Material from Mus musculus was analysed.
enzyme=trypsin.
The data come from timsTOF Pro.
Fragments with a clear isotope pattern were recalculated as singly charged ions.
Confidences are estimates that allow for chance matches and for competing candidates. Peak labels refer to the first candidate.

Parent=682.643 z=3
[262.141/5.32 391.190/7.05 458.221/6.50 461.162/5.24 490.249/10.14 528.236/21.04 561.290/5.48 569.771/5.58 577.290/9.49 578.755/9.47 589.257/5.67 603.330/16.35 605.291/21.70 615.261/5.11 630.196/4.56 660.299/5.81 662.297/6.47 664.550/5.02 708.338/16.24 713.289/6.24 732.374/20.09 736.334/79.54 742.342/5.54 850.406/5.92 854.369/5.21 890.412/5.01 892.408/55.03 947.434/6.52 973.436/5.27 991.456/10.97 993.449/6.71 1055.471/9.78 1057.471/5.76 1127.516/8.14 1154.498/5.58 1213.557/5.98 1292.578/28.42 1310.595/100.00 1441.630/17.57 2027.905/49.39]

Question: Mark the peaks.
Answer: y2 262.141, y4 490.249, y5 603.330, y6 732.374, y7 892.408, y8 1055.471, y8²⁺ 528.236, y9²⁺ 578.755, y10 1213.557, y11 1310.595, y12 1441.630, b3 391.190, b5 605.291, b6 736.334, b8 890.412, b9 991.456, b10 1154.498, y11-H2O 1292.578, b9-H2O 973.436, b12-H2O²⁺ 713.289, a6 708.338, int KDDV 458.221

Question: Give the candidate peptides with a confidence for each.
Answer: FKDDVMPGTYC[Carbamidomethyl]EIDLDK
Confidence: confident

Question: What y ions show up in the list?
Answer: y2, y4, y5, y6, y7, y8, y9, y10, y11 and y12.

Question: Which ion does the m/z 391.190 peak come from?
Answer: The peak at m/z 391.190 belongs to b3, i.e. the first 3 residues (FKD), charge 1+.